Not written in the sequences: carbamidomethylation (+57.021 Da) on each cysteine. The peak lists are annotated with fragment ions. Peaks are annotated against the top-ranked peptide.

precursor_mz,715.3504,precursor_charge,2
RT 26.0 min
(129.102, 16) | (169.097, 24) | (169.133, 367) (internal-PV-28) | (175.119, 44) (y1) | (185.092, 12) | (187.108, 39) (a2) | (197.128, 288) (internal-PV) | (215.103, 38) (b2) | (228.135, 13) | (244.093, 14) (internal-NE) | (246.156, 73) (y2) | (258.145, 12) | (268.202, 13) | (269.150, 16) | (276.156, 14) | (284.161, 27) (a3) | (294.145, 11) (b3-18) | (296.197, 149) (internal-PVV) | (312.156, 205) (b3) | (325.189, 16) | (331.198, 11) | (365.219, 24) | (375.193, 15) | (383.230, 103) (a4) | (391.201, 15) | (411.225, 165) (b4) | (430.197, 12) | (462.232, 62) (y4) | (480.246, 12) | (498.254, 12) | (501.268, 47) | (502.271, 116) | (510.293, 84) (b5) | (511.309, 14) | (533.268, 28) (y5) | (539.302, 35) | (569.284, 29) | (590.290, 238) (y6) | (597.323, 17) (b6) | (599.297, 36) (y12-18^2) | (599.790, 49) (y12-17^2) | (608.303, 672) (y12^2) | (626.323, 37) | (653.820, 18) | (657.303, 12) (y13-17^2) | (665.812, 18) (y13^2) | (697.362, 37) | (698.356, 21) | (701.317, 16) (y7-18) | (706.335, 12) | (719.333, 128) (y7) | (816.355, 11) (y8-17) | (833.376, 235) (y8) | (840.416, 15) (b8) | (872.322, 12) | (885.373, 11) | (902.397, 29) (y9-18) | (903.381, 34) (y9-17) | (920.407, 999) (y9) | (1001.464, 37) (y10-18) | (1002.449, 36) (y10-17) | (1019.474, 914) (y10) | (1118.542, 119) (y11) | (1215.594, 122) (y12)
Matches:
#1 VDPVVSNEGASEAR (0.99)
Modifications: none; Molecular formula: C58H96N18O24; Precursor error: +1.2 ppm; Intensity explained: 90%; Cleavages seen: 12 of 13; From protein: Ascorbate transporter (KIW84_033599, A0A9D4XX09); Residues: 108-121; Neutral mass: 1428.686 Da; Order not fixed by the main ion series: S11-E12

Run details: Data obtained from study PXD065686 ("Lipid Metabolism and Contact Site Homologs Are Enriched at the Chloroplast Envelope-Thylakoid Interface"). The sample material stems from Lathyrus oleraceus. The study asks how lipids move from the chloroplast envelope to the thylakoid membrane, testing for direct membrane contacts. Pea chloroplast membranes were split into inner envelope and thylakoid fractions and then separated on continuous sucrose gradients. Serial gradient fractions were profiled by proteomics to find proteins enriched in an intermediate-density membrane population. Conditions of this sample: material: chloroplast membrane fraction; extract: sucrose gradient membrane fraction, in-gel tryptic digest. The digestion used trypsin. The peptides were measured on Orbitrap Eclipse.